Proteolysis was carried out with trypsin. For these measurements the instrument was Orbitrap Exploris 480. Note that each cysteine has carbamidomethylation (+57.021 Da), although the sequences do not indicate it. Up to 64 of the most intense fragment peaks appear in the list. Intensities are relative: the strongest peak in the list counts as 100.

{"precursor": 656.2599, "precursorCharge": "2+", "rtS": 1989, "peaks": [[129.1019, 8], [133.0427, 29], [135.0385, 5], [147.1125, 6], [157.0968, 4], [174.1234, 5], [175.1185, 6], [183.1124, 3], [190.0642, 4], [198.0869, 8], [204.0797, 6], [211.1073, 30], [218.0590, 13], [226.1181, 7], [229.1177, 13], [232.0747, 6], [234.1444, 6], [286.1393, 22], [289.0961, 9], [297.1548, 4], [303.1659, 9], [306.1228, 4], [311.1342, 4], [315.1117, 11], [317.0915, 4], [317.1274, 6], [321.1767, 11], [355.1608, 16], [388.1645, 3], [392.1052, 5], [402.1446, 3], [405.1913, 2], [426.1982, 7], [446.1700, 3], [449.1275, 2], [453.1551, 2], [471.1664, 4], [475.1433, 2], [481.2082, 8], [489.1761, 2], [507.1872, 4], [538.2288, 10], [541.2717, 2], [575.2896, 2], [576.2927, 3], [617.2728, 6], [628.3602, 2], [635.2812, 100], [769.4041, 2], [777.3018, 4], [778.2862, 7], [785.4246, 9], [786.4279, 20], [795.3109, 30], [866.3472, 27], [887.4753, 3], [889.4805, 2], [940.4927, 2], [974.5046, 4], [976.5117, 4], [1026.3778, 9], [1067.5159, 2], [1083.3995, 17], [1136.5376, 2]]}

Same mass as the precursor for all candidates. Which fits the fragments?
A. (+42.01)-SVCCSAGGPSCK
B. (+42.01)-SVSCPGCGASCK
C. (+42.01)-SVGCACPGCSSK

C fits best. b and y ion matches: 3 for A, 3 for B and 13 for C.

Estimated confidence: 0.99
Matched peaks: 635.2812 -> y6, 795.3109 -> y7, 211.1073 -> b2-H2O, 133.0427 -> imm. C(cam), 866.3472 -> y8, 286.1393 -> b3, 1083.3995 -> y10, 229.1177 -> b2, 218.0590 -> int. GC, 321.1767 -> y3, 315.1117 -> int. CPG, 538.2288 -> y5, 303.1659 -> y3-H2O, 289.0961 -> int. GCA, 1026.3778 -> y9, 129.1019 -> y1-H2O, 481.2082 -> y4, 778.2862 -> y7-NH3, 617.2728 -> y6-H2O, 232.0747 -> int. CA, 147.1125 -> y1, 204.0797 -> int. CA-CO, 317.1274 -> int. VGC, 234.1444 -> y2, 392.1052 -> int. CAC, 777.3018 -> y7-H2O, 157.0968 -> int. VG, 190.0642 -> int. GC-CO, 402.1446 -> int. PGCS, 446.1700 -> b4, 388.1645 -> int. VGCA, 489.1761 -> int. PGCSS, 449.1275 -> int. GCAC, 475.1433 -> int. CPGC